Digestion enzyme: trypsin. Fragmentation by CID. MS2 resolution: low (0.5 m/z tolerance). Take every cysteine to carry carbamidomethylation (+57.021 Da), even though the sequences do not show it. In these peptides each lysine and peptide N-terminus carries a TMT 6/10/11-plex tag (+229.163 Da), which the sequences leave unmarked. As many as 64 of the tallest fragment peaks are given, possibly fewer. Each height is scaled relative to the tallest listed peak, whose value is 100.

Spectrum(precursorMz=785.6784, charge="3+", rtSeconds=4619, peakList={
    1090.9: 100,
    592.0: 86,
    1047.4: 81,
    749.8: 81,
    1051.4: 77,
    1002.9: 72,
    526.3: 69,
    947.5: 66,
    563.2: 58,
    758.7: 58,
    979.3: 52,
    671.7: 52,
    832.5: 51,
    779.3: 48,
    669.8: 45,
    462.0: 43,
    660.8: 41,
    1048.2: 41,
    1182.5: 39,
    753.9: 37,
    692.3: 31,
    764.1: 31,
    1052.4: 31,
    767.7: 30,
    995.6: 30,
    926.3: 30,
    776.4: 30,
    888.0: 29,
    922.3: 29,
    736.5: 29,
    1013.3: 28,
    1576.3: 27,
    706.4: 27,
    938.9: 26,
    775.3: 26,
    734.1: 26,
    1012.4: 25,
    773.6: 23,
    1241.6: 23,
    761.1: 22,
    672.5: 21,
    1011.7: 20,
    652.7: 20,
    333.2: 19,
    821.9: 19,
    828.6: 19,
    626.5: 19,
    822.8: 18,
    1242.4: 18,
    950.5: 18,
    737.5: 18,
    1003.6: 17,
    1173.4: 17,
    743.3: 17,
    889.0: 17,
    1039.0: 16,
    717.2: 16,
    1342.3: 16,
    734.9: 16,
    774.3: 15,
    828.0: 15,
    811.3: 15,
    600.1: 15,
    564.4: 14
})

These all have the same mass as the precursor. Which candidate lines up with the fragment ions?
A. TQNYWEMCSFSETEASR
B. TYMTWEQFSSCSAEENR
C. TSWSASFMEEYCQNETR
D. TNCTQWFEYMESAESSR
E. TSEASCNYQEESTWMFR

Result: A, TQNYWEMCSFSETEASR. Matching the b and y ions to the spectrum gives 16 for A, 2 for B, 3 for C, 3 for D and 2 for E.

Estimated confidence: confident, 99%
Peak labels:
  333.2 y3
  462.0 y4 or b5^2+
  563.2 y5
  652.7 y11^2+
  671.7 b8^2+
  692.3 y6
  706.4 b9-H2O^2+
  717.2 y12^2+
  779.3 y7
  832.5 b11^2+
  888.0 b12-H2O^2+
  922.3 b5
  926.3 y8
  947.5 b13^2+
  1002.9 b14-H2O^2+
  1011.7 b14^2+
  1013.3 y9
  1047.4 b15^2+
  1051.4 b6
  1052.4 b6 iso1
  1090.9 b16^2+
  1173.4 y10
  1182.5 b7